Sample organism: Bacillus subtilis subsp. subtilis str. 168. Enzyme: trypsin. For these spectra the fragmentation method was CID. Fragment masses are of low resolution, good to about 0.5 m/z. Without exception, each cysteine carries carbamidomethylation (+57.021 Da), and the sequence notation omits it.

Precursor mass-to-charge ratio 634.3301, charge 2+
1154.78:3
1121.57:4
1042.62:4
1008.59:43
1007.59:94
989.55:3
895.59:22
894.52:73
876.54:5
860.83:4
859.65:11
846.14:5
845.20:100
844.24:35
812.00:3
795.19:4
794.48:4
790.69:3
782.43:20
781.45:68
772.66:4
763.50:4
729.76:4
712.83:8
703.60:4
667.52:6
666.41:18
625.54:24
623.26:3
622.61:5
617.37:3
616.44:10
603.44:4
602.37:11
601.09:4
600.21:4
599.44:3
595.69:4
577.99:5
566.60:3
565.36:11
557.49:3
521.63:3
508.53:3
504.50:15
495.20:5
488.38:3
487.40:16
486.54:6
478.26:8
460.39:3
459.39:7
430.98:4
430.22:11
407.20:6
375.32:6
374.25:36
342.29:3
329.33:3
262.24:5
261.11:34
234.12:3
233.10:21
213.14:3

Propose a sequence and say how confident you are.
LFLLDTSAMEK
Estimated confidence: 0.90

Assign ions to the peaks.
233.10 is a2, 261.11 is b2, 374.25 is b3, 375.32 is b3 isotope, 407.20 is y3, 459.39 is a4, 478.26 is y4, 487.40 is b4, 488.38 is b4 isotope, 504.50 is y9^2, 565.36 is y5, 577.99 is y10^2, 602.37 is b5, 603.44 is b5 isotope, 625.54 is p-18^2, 666.41 is y6, 667.52 is y6 isotope, 703.60 is b6, 781.45 is y7, 782.43 is y7 isotope, 876.54 is y8-18, 894.52 is y8, 895.59 is y8 isotope, 989.55 is y9-18, 1007.59 is y9, 1008.59 is y9 isotope, 1121.57 is b10, 1154.78 is y10

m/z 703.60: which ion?
The peak at m/z 703.60 comes from b6, that is, the first 6 residues (LFLLDT), charge 1+.

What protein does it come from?
Glycerol uptake operon antiterminator regulatory protein (glpP, P30300), residues 105 to 115.

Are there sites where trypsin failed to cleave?
No.